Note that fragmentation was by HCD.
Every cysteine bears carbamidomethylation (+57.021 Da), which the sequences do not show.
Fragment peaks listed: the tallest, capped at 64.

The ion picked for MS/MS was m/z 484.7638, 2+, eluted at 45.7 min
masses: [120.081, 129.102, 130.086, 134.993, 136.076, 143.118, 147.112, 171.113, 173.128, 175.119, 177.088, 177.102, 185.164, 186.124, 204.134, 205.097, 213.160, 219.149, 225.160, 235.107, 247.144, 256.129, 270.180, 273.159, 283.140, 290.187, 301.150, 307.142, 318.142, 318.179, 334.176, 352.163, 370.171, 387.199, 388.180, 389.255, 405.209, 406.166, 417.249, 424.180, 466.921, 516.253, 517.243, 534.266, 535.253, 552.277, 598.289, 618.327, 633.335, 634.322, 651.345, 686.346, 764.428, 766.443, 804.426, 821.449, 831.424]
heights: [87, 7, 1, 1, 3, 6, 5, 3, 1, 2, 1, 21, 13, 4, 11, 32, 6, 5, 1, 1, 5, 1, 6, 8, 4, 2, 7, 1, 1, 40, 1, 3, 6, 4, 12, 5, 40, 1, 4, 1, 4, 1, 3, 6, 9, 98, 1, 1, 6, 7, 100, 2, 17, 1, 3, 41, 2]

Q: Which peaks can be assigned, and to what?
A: 147.112 (y(1)), 204.134 (y(2)), 405.209 (y(4)), 552.277 (y(5)), 764.428 (y(7)), 821.449 (y(8)), 205.097 (b(2)), 318.179 (b(3)), 417.249 (b(4)), 651.345 (b(6)), 129.102 (y(1)-H2O), 130.086 (y(1)-NH3), 186.124 (y(2)-H2O), 301.150 (y(3)-NH3), 387.199 (y(4)-H2O), 388.180 (y(4)-NH3), 534.266 (y(5)-H2O), 535.253 (y(5)-NH3), 634.322 (y(6)-NH3), 804.426 (y(8)-NH3), 633.335 (b(6)-H2O), 177.102 (a(2)), 290.187 (a(3)), 389.255 (a(4)), 143.118 (internal-GI-CO), 171.113 (internal-GI), 185.164 (internal-IV-CO), 213.160 (internal-IV), 219.149 (internal-VF-CO), 235.107 (internal-FS), 247.144 (internal-VF), 270.180 (internal-GIV), 334.176 (internal-VFS), 120.081 (imm F)

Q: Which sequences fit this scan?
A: FGIVFSNGK
Conf.: firm

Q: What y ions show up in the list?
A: y1, y2, y4, y5, y7 and y8.

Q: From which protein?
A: Cytochrome P450 2C9 (CYP2C9, P11712), residues 110 to 118; number of other genes with the same peptide: 1.

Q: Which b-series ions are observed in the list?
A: b2, b3, b4 and b6.